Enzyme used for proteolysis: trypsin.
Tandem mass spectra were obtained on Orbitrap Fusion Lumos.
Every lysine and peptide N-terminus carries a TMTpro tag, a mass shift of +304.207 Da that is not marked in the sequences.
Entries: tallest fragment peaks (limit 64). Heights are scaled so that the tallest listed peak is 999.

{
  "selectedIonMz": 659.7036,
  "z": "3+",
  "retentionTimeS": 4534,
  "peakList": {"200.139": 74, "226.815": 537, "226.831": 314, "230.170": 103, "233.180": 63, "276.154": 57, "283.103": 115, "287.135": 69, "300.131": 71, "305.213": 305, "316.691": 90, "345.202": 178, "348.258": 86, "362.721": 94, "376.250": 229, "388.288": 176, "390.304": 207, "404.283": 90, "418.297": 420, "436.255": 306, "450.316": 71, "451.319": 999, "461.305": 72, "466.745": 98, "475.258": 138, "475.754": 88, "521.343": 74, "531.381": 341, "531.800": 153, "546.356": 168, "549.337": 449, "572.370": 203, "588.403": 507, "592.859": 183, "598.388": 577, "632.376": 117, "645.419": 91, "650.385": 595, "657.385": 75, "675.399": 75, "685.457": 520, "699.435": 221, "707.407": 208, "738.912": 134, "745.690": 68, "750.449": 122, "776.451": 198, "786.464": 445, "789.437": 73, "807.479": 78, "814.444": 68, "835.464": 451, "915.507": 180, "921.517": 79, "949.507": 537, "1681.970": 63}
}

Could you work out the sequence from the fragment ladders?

Neutral precursor mass: 1976.089 Da, from m/z 659.7036 at charge 3+.

y ions in order from the C-terminus, measured from water plus a proton (19.018):
y1 451.319: +432.301 = K(+304.21)
y2 598.388: +147.069 = F
y3 699.435: +101.047 = T
y4 786.464: +87.029 = S
y5 915.507: +129.043 = E
From the final y ion to the full peptide (MH+): 1061.59 = a gap that this step does not resolve

Starting from a proton (1.007), the b series reads from the N-terminus:
b1 436.255: +435.248 = M with the terminal +304.21
b2 549.337: +113.082 = L/I
b3 650.385: +101.048 = T
b4 707.407: +57.022 = G
b5 835.464: +128.057 = Q
b6 949.507: +114.043 = N

b 949.507 plus y 915.507 differs from the neutral mass plus two protons by 113.09 = L/I

The matching peptide is MLTGQNLESTFK; 1976.090 Da is its calculated mass. The masses do not tell L from I, so that choice is not read from the ladders.

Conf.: 99%
Assigned peaks: 287.135 -> int. TGQ, 300.131 -> int. GQN, 305.213 -> whole tag, 436.255 -> b1, 451.319 -> y1, 521.343 -> a2, 549.337 -> b2, 598.388 -> y2, 632.376 -> b3-H2O, 650.385 -> b3, 699.435 -> y3, 707.407 -> b4, 786.464 -> y4, 835.464 -> b5, 915.507 -> y5, 921.517 -> a6, 949.507 -> b6